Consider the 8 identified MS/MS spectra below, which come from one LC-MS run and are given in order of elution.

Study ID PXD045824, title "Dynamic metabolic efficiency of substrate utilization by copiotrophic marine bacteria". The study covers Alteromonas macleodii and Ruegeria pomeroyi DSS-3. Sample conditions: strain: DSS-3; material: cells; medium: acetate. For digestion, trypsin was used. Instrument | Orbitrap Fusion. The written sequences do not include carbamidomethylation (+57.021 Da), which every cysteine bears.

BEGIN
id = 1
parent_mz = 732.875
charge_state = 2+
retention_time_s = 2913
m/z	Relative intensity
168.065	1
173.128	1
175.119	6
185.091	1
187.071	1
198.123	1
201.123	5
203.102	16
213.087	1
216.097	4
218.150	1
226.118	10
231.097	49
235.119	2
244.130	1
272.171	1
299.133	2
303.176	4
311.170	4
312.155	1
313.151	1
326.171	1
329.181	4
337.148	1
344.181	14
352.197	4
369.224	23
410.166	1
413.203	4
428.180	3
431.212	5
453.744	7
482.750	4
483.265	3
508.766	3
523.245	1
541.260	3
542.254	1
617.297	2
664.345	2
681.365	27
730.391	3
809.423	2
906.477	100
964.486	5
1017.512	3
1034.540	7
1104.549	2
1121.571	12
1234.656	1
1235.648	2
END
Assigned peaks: 175.119 = y1 +R, 272.171 = y2 +P, 369.224 = y3 +P, 483.265 = y4 +N, 681.365 = y6 +PT, 809.423 = y7 +Q, 906.477 = y8 +P, 453.744 = y8²⁺, 1034.540 = y9 +Q, 1121.571 = y10 +S, 1234.656 = y11 +L, 231.097 = b2 +TE, 344.181 = b3 +L, 431.212 = b4 +S, 352.197 = y3-NH3, 664.345 = y6-NH3, 1017.512 = y9-NH3, 508.766 = y9-H2O²⁺, 1104.549 = y10-NH3, 213.087 = b2-H2O, 326.171 = b3-H2O, 413.203 = b4-H2O, 541.260 = b5-H2O, 203.102 = a2, 173.128 = internal LS-CO, 198.123 = internal QP-CO, 201.123 = internal LS, 216.097 = internal SQ, 226.118 = internal QP, 311.170 = internal LSQ-H2O, 313.151 = internal SQP, 329.181 = internal LSQ
Call: TELSQPQPTNPPR
Assignment confidence: 0.99
Other contenders: n/a
Chemical formula: C62H101N19O22
Matched intensity: 90%
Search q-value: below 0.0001
Source protein: Peptide/nickel/opine uptake family ABC transporter, permease protein (SPO2816, Q5LPN2)

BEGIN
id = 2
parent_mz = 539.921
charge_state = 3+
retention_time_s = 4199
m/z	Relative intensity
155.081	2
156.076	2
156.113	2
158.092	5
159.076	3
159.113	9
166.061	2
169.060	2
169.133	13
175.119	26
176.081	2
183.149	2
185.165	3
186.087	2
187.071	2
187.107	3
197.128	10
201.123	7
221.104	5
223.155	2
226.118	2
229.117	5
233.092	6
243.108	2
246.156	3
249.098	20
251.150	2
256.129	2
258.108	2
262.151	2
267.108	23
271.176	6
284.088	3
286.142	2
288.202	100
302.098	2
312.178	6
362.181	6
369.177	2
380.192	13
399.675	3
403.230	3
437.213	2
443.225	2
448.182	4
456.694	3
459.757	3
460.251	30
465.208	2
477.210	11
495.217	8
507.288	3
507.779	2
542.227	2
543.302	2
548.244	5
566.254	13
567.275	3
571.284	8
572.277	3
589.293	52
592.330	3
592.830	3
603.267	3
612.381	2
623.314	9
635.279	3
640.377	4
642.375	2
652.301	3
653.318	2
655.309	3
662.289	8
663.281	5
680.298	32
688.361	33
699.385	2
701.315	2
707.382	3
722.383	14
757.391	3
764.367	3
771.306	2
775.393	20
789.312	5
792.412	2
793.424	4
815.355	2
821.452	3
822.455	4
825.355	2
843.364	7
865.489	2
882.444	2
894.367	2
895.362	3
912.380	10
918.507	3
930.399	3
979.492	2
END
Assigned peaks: 175.119 = y1 +R, 288.202 = y2 +L, 403.230 = y3 +D, 460.251 = y4 +G, 589.293 = y5 +E, 688.361 = y6 +V, 775.393 = y7 +S, 267.108 = b2 +EH, 380.192 = b3 +I, 495.217 = b4 +D, 566.254 = b5 +A, 680.298 = b6 +N, 843.364 = b7 +Y, 930.399 = b8 +S, 158.092 = y1-NH3, 271.176 = y2-NH3, 443.225 = y4-NH3, 571.284 = y5-H2O, 286.142 = y5-H2O²⁺, 249.098 = b2-H2O, 362.181 = b3-H2O, 477.210 = b4-H2O, 548.244 = b5-H2O, 662.289 = b6-H2O, 825.355 = b7-H2O, 912.380 = b8-H2O, 456.694 = b8-H2O²⁺, 652.301 = a6, 159.076 = internal DA-CO, 159.113 = internal SV-CO, 186.087 = internal AN, 187.071 = internal DA, 187.107 = internal SV, 201.123 = internal ID-CO, 223.155 = internal HI-CO, 229.117 = internal ID, 251.150 = internal HI, 284.088 = internal EGD-H2O, 302.098 = internal EGD, 437.213 = internal HIDA
Call: EHIDANYSVEGDLR
Assignment confidence: 0.99
Other contenders: n/a
Chemical formula: C68H104N20O26
Matched intensity: 71%
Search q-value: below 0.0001
Source protein: Small ribosomal subunit protein uS13 (rpsM, Q5LW34)

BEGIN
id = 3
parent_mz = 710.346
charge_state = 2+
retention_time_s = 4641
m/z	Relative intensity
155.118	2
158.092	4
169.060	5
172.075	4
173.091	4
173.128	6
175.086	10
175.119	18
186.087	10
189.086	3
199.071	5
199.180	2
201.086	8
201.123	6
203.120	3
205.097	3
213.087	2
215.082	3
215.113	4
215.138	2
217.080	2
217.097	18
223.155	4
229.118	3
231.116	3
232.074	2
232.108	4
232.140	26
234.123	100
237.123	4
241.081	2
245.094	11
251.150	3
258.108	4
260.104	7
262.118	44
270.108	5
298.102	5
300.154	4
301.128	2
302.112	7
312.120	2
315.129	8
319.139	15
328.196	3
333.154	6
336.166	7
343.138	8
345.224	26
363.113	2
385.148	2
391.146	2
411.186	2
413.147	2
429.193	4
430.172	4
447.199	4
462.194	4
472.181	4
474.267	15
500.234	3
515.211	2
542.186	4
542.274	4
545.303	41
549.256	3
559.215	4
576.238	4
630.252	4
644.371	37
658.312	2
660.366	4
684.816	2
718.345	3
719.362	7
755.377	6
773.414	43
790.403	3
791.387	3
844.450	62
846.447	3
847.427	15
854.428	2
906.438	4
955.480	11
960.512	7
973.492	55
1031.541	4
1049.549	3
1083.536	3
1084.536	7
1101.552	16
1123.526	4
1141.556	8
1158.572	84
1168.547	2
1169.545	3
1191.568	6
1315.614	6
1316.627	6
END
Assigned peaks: 175.119 = y1 +R, 232.140 = y2 +G, 345.224 = y3 +I, 474.267 = y4 +E, 545.303 = y5 +A, 644.371 = y6 +V, 773.414 = y7 +E, 844.450 = y8 +A, 973.492 = y9 +E, 1101.552 = y10 +Q, 1158.572 = y11 +G, 262.118 = b2 +NF, 319.139 = b3 +G, 447.199 = b4 +Q, 576.238 = b5 +E, 158.092 = y1-NH3, 215.113 = y2-NH3, 328.196 = y3-NH3, 955.480 = y9-H2O, 1083.536 = y10-H2O, 542.274 = y10-H2O²⁺, 1141.556 = y11-NH3, 245.094 = b2-NH3, 301.128 = b3-H2O, 302.112 = b3-NH3, 430.172 = b4-NH3, 559.215 = b5-NH3, 630.252 = b6-NH3, 234.123 = a2, 173.091 = internal EA-CO, 186.087 = internal GQ, 201.086 = internal EA, 201.123 = internal EV-CO, 205.097 = internal FG, 229.118 = internal EV, 258.108 = internal QE, 300.154 = internal AEV, 315.129 = internal GQE, 333.154 = internal FGQ, 462.194 = internal FGQE
Call: NFGQEAEVAEIGR
Assignment confidence: 0.99
Other contenders: n/a
Chemical formula: C60H94N18O22
Matched intensity: 75%
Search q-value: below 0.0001
Source protein: ATP synthase subunit alpha (atpA, Q5LNN9)
Looks chimeric with: VMCALGAGLSETGR, 2+, precursor 711.35. Ions: 231.116 = b2, 391.146 = b3, 719.362 = y7, 790.403 = y8, 847.427 = y9, 960.512 = y10, 1031.541 = y11

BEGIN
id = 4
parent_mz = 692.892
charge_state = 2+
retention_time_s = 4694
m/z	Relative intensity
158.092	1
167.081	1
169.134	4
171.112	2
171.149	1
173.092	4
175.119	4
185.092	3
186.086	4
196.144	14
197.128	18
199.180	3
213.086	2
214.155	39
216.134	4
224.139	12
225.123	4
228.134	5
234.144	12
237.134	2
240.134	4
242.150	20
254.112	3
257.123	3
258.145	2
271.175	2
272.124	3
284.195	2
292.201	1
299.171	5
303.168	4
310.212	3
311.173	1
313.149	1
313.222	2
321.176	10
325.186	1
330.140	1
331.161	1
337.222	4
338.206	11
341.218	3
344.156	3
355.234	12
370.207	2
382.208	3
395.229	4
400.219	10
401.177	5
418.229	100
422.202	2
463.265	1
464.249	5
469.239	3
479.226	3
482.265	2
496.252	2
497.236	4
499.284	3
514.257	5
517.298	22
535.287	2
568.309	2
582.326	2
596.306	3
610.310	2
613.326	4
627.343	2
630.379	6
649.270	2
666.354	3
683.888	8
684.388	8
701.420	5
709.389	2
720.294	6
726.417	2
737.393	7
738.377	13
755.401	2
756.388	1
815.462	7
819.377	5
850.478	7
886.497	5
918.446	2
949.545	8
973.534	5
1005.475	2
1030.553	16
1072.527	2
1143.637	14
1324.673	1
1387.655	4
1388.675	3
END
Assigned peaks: 234.144 = y2 +SK, 321.176 = y3 +S, 418.229 = y4 +P, 517.298 = y5 +V, 630.379 = y6 +I, 701.420 = y7 +A, 815.462 = y8 +N, 886.497 = y9 +A, 973.534 = y10 +S, 1030.553 = y11 +G, 1143.637 = y12 +L, 242.150 = b2 +QL, 355.234 = b3 +L, 499.284 = b5 +GS, 755.401 = b8 +ANA, 216.134 = y2-H2O, 303.168 = y3-H2O, 400.219 = y4-H2O, 224.139 = b2-H2O, 225.123 = b2-NH3, 337.222 = b3-H2O, 338.206 = b3-NH3, 395.229 = b4-NH3, 482.265 = b5-NH3, 666.354 = b7-H2O, 737.393 = b8-H2O, 738.377 = b8-NH3, 850.478 = b9-H2O, 949.545 = b10-H2O, 214.155 = a2, 683.888 = precursor-H2O²⁺, 158.092 = internal AN-CO, 167.081 = internal PS-H2O, 169.134 = internal VP-CO, 171.112 = internal LG, 185.092 = internal PS, 186.086 = internal AN, 197.128 = internal VP, 240.134 = internal LGS-H2O, 254.112 = internal PSS-H2O, 257.123 = internal ANA, 258.145 = internal LGS, 272.124 = internal PSS, 284.195 = internal LLG, 299.171 = internal NAI, 310.212 = internal IVP, 330.140 = internal GSAN, 344.156 = internal SANA, 370.207 = internal ANAI, 684.388 = precursor-H2O²⁺ M+1
Call: QLLGSANAIVPSSK
Assignment confidence: 0.99
Other contenders: n/a
Chemical formula: C60H105N17O20
Matched intensity: 77%
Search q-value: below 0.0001
Source protein: Amino acid synthesis family protein (SPO0827, Q5LV75)

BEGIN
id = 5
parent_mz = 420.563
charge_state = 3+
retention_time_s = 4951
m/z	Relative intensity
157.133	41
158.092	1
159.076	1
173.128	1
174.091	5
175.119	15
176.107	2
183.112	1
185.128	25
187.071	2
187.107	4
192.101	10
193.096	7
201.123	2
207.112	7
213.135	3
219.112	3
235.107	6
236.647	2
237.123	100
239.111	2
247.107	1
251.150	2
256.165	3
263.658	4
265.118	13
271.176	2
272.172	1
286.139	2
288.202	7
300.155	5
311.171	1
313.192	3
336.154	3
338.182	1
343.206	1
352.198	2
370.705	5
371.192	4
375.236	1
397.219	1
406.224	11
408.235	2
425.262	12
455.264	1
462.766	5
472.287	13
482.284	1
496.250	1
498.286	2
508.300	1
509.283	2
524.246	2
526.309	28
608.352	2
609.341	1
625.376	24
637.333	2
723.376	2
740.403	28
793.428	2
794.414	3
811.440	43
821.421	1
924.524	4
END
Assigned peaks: 175.119 = y1 +R, 288.202 = y2 +L, 425.262 = y3 +H, 213.135 = y3²⁺, 526.309 = y4 +T, 263.658 = y4²⁺, 625.376 = y5 +V, 313.192 = y5²⁺, 740.403 = y6 +D, 370.705 = y6²⁺, 811.440 = y7 +A, 406.224 = y7²⁺, 924.524 = y8 +L, 462.766 = y8²⁺, 498.286 = y9²⁺ +A, 265.118 = b2 +TY, 336.154 = b3 +A, 158.092 = y1-NH3, 271.176 = y2-NH3, 408.235 = y3-NH3, 508.300 = y4-H2O, 509.283 = y4-NH3, 608.352 = y5-NH3, 723.376 = y6-NH3, 793.428 = y7-H2O, 794.414 = y7-NH3, 397.219 = y7-H2O²⁺, 247.107 = b2-H2O, 237.123 = a2, 157.133 = internal AL-CO, 159.076 = internal AD-CO, 173.128 = internal VT-CO, 183.112 = internal VT-H2O, 185.128 = internal AL, 187.071 = internal AD, 201.123 = internal VT, 207.112 = internal YA-CO, 235.107 = internal YA, 251.150 = internal HL, 256.165 = internal ALA, 286.139 = internal ADV, 300.155 = internal LAD, 338.182 = internal VTH, 352.198 = internal THL, 371.192 = internal ALAD
Call: TYALADVTHLR
Assignment confidence: 0.99
Other contenders: n/a
Chemical formula: C56H90N16O17
Matched intensity: 88%
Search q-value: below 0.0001
Source protein: Ribonuclease D (rnd, Q5LRG1)

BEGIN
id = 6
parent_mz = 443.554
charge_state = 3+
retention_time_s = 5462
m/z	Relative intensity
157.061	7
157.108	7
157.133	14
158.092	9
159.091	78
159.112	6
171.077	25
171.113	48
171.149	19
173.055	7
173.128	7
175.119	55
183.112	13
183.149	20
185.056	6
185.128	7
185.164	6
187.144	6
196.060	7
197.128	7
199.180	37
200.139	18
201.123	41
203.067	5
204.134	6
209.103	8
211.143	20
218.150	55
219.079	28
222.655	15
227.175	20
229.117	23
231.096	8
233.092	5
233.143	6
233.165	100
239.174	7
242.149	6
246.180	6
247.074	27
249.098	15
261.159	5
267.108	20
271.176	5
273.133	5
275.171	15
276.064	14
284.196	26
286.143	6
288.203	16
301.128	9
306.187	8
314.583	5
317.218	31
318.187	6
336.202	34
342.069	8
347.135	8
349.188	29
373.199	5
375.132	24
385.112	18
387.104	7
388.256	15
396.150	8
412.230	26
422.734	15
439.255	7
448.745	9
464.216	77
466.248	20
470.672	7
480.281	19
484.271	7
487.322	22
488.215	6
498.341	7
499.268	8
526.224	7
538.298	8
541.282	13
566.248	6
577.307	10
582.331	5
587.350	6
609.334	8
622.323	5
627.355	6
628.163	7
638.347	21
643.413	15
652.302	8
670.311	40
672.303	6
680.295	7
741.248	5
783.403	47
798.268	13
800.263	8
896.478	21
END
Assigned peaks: 317.218 = y3 +GLK, 159.112 = y3²⁺, 480.281 = y4 +Y, 638.347 = y6 +GT, 526.224 = b6-H2O
Call: GGSDLNFGTYGLK
Assignment confidence: 0.90
Other contenders: n/a
Chemical formula: C59H89N15O20
Matched intensity: 5%
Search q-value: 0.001
Source protein: Large ribosomal subunit protein uL16 (rplP, Q5LW55)
Looks chimeric with: CDVIAEGVVAAVK, 3+, precursor 444.24. Ions: 246.180 = y2, 276.064 = b2, 375.132 = b3, 388.256 = y4, 487.322 = y5, 488.215 = b4, 643.413 = y7

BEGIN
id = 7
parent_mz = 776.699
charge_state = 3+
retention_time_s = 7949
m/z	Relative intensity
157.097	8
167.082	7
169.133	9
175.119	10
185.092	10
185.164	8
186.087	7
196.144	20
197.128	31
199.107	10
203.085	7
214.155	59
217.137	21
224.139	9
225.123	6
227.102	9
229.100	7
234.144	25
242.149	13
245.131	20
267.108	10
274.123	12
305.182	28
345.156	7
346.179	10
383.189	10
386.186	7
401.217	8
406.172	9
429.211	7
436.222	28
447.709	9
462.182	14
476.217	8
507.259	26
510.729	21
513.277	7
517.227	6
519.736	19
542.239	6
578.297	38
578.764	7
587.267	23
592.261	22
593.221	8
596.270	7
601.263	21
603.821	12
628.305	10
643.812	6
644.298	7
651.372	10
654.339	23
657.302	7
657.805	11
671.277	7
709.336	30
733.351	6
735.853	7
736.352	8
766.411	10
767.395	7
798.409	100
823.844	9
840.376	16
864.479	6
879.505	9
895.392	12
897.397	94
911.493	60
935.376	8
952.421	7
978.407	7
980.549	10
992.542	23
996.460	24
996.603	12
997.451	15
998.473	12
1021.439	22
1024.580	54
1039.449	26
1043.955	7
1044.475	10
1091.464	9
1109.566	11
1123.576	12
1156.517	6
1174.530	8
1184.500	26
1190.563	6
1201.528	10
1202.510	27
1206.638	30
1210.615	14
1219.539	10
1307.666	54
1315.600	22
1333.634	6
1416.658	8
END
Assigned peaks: 234.144 = y2 +SK, 305.182 = y3 +A, 436.222 = y4 +M, 507.259 = y5 +A, 578.297 = y6 +A, 709.336 = y7 +M, 840.376 = y8 +M, 897.397 = y9 +G, 996.460 = y10 +V, 1416.658 = y14, 242.149 = b2 +QI, 1219.539 = b11, 245.131 = y5-H2O²⁺, 224.139 = b2-H2O, 225.123 = b2-NH3, 429.211 = b4-NH3, 628.305 = b6-H2O, 383.189 = b7-H2O²⁺, 895.392 = b8-NH3, 447.709 = b8-H2O²⁺, 952.421 = b9-NH3, 476.217 = b9-H2O²⁺, 1039.449 = b10-NH3, 519.736 = b10-H2O²⁺, 1201.528 = b11-H2O, 1202.510 = b11-NH3, 601.263 = b11-H2O²⁺, 1315.600 = b12-NH3, 657.805 = b12-H2O²⁺, 735.853 = b14-H2O²⁺, 736.352 = b14-NH3²⁺, 214.155 = a2, 157.097 = internal VG, 203.085 = internal MA, 267.108 = internal EH, 274.123 = internal MAA, 345.156 = internal AAMA
Call: QIGFAEHEGSYLVGMMAAMASK
Assignment confidence: 0.99
Other contenders: n/a
Chemical formula: C101H158N26O31S3
Matched intensity: 42%
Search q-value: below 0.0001
Source protein: Sugar ABC transporter, periplasmic sugar-binding protein (SPO0379, Q5LXG2)

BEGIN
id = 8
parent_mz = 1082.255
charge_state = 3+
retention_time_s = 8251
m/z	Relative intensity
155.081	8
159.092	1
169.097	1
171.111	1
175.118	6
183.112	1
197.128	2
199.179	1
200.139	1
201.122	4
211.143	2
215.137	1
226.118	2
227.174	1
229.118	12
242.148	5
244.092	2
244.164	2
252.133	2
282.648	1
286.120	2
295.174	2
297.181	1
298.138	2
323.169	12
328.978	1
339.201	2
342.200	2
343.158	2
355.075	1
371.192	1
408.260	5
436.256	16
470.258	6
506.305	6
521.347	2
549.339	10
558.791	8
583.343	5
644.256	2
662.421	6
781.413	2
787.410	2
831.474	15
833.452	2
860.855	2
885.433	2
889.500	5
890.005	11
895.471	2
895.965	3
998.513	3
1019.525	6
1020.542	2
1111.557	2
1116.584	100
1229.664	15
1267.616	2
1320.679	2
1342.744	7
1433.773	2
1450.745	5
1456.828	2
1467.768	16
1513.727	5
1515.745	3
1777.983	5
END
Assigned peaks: 175.118 = y1 +R, 506.305 = y4 +AFI, 831.474 = y7 +PVE, 1019.525 = y9 +GM, 1116.584 = y10 +P, 558.791 = y10²⁺, 1229.664 = y11 +I, 1342.744 = y12 +L, 1777.983 = y17, 889.500 = y17²⁺, 229.118 = b2 +VE, 342.200 = b3 +I, 470.258 = b4 +Q, 583.343 = b5 +L, 1111.557 = b10, 1467.768 = b13 +DKL, 895.471 = b17²⁺, 1450.745 = b13-NH3, 201.122 = a2, 155.081 = internal PG, 197.128 = internal PV, 199.179 = internal IL-CO, 211.143 = internal LP, 226.118 = internal PGA, 227.174 = internal IL, 242.148 = internal IQ, 244.092 = internal NE, 252.133 = internal PPG, 286.120 = internal PGM, 323.169 = internal PPGA, 339.201 = internal PGAI, 371.192 = internal EIQ, 436.256 = internal PPGAI, 549.339 = internal PPGAIL, 890.005 = y17²⁺ M+1, 895.965 = b17²⁺ M+1
Call: VEIQLNEGEVDKLPPGAILIPGMPVEAFIR
Assignment confidence: 0.90
Other contenders: n/a
Chemical formula: C148H242N36O43S
Matched intensity: 82%
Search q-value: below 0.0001
Source protein: Membrane fusion protein (MFP) family protein (SPO3729, Q5LM35)